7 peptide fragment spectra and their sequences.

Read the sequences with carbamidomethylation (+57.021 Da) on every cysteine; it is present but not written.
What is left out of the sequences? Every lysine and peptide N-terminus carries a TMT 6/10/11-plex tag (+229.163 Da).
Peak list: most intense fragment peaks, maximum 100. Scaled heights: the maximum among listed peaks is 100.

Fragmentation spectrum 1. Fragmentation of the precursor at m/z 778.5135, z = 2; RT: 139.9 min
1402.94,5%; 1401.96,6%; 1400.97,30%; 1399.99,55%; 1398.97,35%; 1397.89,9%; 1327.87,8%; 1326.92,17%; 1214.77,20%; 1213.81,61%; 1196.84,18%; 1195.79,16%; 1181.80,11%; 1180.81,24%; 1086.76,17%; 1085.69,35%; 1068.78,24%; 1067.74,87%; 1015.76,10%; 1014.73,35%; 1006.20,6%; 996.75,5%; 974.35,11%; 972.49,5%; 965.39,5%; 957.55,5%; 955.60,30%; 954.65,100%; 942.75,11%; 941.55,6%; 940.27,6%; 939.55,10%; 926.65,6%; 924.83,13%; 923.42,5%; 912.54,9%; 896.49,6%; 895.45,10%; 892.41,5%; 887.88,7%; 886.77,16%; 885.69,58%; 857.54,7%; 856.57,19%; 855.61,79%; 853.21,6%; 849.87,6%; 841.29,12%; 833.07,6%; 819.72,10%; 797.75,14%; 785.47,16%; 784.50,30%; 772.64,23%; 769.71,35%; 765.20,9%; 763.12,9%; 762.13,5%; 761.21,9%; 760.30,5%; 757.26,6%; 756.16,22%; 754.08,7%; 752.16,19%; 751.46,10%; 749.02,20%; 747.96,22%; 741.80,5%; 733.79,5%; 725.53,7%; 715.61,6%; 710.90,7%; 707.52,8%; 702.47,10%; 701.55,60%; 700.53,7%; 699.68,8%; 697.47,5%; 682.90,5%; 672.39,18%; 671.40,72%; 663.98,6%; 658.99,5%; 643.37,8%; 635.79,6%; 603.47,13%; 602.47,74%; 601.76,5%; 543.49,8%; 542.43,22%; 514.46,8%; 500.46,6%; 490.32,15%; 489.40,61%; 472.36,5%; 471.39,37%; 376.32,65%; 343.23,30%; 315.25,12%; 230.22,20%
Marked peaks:
m/z 376.32: y1
m/z 489.40: y2
m/z 602.47: y3
m/z 701.55: y4
m/z 772.64: y5
m/z 885.69: y6
m/z 1014.73: y7
m/z 1085.69: y8
m/z 1213.81: y9
m/z 343.23: b1
m/z 471.39: b2
m/z 542.43: b3
m/z 671.40: b4
m/z 784.50: b5
m/z 855.61: b6
m/z 954.65: b7
m/z 1067.74: b8
m/z 1180.81: b9
m/z 996.75: y7-H2O
m/z 1195.79: y9-H2O
m/z 315.25: a1
m/z 514.46: a3
m/z 643.37: a4
m/z 926.65: a7
m/z 769.71: parent-H2O^2+
m/z 490.32: y2 isotope
m/z 603.47: y3 isotope
m/z 672.39: b4 isotope
m/z 702.47: y4 isotope
m/z 785.47: b5 isotope
m/z 856.57: b6 isotope
m/z 886.77: y6 isotope
m/z 955.60: b7 isotope
m/z 1015.76: y7 isotope
m/z 1068.78: b8 isotope
m/z 1086.76: y8 isotope
m/z 1181.80: b9 isotope
m/z 1214.77: y9 isotope
Interpretation: IQAELAVILK
How sure: 99%
Not ruled out: none
Modifications: only the fixed ones; Mass error: +0.6 ppm; Bond coverage: 9 of 9

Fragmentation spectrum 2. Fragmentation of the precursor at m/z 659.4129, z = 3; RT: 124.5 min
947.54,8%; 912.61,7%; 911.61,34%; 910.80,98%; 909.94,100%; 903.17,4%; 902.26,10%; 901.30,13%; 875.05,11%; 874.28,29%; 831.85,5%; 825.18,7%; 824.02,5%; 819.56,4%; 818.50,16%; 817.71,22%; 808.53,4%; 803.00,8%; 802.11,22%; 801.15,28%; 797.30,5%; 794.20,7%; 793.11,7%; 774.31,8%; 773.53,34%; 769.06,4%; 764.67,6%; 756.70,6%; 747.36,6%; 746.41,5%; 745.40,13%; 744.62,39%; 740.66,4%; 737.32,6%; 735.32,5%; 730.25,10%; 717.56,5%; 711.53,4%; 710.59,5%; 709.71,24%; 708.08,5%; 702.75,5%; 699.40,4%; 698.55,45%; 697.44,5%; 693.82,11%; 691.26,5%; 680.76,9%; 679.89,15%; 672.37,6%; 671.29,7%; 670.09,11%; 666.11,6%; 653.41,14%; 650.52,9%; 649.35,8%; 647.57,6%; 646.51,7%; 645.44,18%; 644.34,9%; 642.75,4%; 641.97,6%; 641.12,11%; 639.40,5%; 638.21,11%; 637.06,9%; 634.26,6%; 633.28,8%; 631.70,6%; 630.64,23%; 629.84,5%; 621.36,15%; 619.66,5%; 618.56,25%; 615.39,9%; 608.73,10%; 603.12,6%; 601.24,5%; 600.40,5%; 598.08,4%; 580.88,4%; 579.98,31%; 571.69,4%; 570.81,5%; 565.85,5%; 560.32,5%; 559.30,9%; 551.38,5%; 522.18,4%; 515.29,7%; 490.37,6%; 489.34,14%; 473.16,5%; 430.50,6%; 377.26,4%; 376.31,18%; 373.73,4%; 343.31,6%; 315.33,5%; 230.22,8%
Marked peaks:
m/z 376.31: y1
m/z 489.34: y2
m/z 618.56: y3
m/z 717.56: y4
m/z 947.54: y6
m/z 709.71: y8^2+
m/z 817.71: y10^2+
m/z 343.31: b1
m/z 559.30: b3
m/z 579.98: b6^2+
m/z 630.64: b7^2+
m/z 679.89: b8^2+
m/z 744.62: b9^2+
m/z 801.15: b10^2+
m/z 621.36: b7-H2O^2+
m/z 377.26: y1 isotope
m/z 490.37: y2 isotope
m/z 619.66: y3 isotope
Interpretation: LSELKETVELK
How sure: 99%
Not ruled out: none
Modifications: only the fixed ones; Mass error: -0.3 ppm; Bond coverage: 8 of 10

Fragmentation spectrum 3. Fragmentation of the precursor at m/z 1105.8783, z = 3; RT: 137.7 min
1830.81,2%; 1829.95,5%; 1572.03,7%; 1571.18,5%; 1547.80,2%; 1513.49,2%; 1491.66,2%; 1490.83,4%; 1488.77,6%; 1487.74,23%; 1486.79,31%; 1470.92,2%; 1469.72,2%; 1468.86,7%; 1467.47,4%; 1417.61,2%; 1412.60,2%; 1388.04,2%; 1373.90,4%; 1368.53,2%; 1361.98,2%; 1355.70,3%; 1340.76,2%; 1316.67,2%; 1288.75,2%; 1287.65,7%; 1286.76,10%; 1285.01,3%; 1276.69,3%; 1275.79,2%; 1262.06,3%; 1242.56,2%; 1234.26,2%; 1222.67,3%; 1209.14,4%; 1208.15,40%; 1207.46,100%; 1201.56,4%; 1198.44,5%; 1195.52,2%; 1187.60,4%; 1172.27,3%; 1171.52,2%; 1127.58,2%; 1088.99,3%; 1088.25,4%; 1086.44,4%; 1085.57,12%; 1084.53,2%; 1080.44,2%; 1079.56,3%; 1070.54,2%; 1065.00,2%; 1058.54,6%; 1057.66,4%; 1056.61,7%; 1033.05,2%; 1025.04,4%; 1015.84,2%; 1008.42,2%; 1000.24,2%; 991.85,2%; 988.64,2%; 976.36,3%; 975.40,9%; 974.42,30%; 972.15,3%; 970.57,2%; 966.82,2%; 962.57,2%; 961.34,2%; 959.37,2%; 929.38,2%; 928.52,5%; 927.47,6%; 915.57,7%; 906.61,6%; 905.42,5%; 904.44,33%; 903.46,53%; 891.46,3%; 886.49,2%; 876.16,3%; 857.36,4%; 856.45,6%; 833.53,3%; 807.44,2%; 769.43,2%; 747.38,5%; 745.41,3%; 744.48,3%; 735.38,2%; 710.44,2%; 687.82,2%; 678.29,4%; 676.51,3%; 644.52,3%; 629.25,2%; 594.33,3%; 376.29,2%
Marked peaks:
m/z 903.46: y9
m/z 974.42: y10
m/z 1201.56: y12
m/z 1316.67: y13
m/z 1417.61: y14
m/z 1829.95: y18
m/z 915.57: y18^2+
m/z 972.15: y19^2+
m/z 1065.00: y21^2+
m/z 676.51: b4
m/z 747.38: b5
m/z 1058.54: b8
m/z 1187.60: b9
m/z 1286.76: b10
m/z 1486.79: b12
m/z 1207.46: b21^2+
m/z 1085.57: y11-NH3
m/z 1355.70: b11-H2O
m/z 1468.86: b12-H2O
m/z 904.44: y9 isotope
m/z 975.40: y10 isotope
m/z 1086.44: y11-NH3 isotope
m/z 1287.65: b10 isotope
m/z 1469.72: b12-H2O isotope
m/z 1487.74: b12 isotope
m/z 1830.81: y18 isotope
Interpretation: AEVM(ox)APDVEVSLPSVETDVQAPGSMLDGAR
How sure: 90%
Not ruled out: none
Modifications: oxidation on M4; Mass error: -2.5 ppm; Bond coverage: 12 of 29

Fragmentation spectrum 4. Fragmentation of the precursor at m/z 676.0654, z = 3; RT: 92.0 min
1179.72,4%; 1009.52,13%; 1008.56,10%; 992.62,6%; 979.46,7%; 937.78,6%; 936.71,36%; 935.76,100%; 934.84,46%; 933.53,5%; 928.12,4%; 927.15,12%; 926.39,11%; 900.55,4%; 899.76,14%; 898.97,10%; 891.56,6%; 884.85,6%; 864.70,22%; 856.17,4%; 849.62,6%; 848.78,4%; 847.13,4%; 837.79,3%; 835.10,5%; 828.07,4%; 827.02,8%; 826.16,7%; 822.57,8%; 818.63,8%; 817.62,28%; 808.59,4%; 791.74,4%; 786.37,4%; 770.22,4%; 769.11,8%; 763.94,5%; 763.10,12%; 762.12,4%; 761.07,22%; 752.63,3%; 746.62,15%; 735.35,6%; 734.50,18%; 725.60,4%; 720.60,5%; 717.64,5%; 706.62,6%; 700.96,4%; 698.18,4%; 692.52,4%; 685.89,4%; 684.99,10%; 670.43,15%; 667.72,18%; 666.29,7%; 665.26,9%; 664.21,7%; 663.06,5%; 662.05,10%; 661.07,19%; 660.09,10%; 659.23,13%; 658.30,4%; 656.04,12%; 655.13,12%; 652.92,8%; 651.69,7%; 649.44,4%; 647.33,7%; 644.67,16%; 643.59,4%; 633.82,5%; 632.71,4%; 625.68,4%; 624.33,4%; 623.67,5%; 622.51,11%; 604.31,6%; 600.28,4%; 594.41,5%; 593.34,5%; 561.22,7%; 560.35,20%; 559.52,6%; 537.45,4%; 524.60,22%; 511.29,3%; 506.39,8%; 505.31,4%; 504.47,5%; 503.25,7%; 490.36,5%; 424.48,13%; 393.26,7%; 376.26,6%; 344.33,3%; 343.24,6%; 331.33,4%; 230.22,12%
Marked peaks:
m/z 376.26: y1
m/z 424.48: y3^2+
m/z 524.60: y5^2+
m/z 661.07: y8^2+
m/z 761.07: y10^2+
m/z 393.26: b1
m/z 506.39: b2
m/z 593.34: b3
m/z 979.46: b7
m/z 1179.72: b9
m/z 670.43: parent-H2O^3+
Interpretation: YISIGSEAEKNK
How sure: 99%
Not ruled out: none
Modifications: only the fixed ones; Mass error: +1.4 ppm; Bond coverage: 7 of 11

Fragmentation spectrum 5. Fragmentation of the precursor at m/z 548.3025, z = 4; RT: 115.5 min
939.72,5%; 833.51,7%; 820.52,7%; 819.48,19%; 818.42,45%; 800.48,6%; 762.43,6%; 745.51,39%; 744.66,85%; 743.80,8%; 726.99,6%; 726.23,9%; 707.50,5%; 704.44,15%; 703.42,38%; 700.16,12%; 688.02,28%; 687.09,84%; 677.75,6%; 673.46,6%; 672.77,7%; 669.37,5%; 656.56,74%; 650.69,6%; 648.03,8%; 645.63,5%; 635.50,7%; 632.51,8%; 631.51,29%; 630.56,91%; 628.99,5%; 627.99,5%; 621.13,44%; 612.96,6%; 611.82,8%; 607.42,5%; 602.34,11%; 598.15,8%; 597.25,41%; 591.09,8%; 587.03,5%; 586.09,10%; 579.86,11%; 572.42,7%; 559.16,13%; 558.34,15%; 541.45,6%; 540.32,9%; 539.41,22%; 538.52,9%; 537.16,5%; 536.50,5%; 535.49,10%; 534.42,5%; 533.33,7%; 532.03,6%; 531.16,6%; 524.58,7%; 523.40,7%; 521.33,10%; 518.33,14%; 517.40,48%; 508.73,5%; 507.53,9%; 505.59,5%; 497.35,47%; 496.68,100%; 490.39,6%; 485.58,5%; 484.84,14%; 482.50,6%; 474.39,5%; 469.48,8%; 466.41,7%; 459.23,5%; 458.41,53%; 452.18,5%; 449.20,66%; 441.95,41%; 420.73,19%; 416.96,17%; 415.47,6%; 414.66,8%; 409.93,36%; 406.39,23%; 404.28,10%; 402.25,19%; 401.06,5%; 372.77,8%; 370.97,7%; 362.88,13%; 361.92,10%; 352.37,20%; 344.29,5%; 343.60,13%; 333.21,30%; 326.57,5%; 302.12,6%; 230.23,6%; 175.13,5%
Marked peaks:
m/z 175.13: y1
m/z 402.25: y3
m/z 517.40: y4
m/z 703.42: y5
m/z 352.37: y5^2+
m/z 818.42: y6
m/z 409.93: y6^2+
m/z 466.41: y7^2+
m/z 538.52: y9^2+
m/z 611.82: y10^2+
m/z 535.49: y13^3+
m/z 362.88: b2^2+
m/z 484.84: b4^2+
m/z 558.34: b5^2+
m/z 630.56: b7^2+
m/z 420.73: b7^3+
m/z 687.09: b8^2+
m/z 458.41: b8^3+
m/z 744.66: b9^2+
m/z 496.68: b9^3+
m/z 597.25: b11^3+
m/z 518.33: y4 isotope
m/z 704.44: y5 isotope
m/z 819.48: y6 isotope
Interpretation: KHPFFSGIDWDNIR
How sure: 99%
Not ruled out: none
Modifications: only the fixed ones; Mass error: +1.0 ppm; Bond coverage: 10 of 13

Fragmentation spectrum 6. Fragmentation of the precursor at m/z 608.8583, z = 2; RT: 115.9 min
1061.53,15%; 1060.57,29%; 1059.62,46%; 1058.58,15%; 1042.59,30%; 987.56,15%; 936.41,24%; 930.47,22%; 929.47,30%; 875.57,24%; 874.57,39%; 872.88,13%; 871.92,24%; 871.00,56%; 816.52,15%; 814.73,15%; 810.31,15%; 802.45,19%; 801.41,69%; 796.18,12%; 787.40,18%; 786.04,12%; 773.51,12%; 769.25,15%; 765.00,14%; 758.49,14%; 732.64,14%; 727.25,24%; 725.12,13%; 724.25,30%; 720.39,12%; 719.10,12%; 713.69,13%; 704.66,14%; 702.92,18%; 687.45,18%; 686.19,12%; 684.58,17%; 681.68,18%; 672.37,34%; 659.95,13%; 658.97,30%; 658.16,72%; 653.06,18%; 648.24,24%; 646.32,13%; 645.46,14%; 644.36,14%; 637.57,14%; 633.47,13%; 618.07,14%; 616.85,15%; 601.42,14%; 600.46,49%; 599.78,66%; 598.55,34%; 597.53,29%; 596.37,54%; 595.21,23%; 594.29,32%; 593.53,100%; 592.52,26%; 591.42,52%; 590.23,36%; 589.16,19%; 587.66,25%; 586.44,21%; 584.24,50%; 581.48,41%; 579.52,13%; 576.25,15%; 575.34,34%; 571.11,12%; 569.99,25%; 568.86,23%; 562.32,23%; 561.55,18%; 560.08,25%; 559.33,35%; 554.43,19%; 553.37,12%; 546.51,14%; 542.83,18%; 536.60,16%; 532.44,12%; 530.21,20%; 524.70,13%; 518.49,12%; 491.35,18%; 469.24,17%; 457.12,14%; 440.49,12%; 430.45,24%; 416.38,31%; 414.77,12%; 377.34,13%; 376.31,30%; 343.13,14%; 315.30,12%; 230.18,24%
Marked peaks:
m/z 416.38: y3
m/z 787.40: y6
m/z 874.57: y7
m/z 559.33: b3
m/z 672.37: b4
m/z 801.41: b5
m/z 929.47: b6
m/z 1042.59: b7
m/z 315.30: a1
m/z 599.78: parent-H2O^2+
m/z 802.45: b5 isotope
m/z 875.57: y7 isotope
m/z 930.47: b6 isotope
Interpretation: LSELEQLR
How sure: 99%
Not ruled out: none
Modifications: only the fixed ones; Mass error: -0.4 ppm; Bond coverage: 7 of 7

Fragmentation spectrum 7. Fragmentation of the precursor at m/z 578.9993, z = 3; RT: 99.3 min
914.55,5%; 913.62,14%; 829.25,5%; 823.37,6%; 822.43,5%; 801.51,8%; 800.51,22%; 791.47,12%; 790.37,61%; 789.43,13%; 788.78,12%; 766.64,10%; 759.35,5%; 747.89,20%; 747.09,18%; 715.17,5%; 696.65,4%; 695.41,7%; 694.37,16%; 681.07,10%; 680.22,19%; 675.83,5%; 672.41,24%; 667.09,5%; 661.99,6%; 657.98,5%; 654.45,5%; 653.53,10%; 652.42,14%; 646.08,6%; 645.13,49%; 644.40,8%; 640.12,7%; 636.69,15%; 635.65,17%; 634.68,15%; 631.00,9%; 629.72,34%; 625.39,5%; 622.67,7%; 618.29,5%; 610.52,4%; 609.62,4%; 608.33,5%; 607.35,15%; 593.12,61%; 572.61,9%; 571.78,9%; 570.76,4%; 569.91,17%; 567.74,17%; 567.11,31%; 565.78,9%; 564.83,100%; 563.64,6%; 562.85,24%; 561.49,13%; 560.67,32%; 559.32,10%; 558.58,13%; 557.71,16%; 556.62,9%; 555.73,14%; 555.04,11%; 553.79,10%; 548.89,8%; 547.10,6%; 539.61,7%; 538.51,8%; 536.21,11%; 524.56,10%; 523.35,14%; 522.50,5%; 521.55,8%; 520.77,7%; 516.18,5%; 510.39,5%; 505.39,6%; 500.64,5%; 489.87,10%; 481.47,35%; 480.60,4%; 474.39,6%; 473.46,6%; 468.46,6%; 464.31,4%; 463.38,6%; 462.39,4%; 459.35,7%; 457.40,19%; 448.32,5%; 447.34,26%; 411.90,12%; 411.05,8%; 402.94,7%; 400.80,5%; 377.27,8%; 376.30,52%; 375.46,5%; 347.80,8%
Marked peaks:
m/z 376.30: y1
m/z 447.34: y2
m/z 607.35: y3
m/z 694.37: y4
m/z 822.43: y5
m/z 411.90: y5^2+
m/z 644.40: b4
m/z 800.51: b6
m/z 913.62: b7
m/z 457.40: b7^2+
m/z 521.55: b8^2+
m/z 564.83: b9^2+
m/z 645.13: b10^2+
m/z 377.27: y1 isotope
m/z 608.33: y3 isotope
m/z 695.41: y4 isotope
m/z 801.51: b6 isotope
m/z 914.55: b7 isotope
Interpretation: IEATGVIQSCAK
How sure: 90%
Not ruled out: none
Modifications: only the fixed ones; Mass error: +0.5 ppm; Bond coverage: 7 of 11

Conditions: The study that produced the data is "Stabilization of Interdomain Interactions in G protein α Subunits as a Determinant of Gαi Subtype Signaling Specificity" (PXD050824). The sample was prepared from Homo sapiens. Proximity-labeling proteomics compared the interaction partners of the closely related G protein subunits Gαi1 and Gαi2 to explain why Gαi1 engages targets such as PDZ-RhoGEF more strongly. Labeled proteins were digested on bead, multiplexed with TMT 11-plex and fractionated, so each run mixes all conditions. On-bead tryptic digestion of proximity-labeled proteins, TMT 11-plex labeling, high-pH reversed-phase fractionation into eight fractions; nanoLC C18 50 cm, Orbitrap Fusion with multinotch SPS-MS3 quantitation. The digest was prepared with trypsin. Which instrument and fragmentation? Orbitrap Fusion and CID. MS2 resolution: low (0.5 m/z tolerance).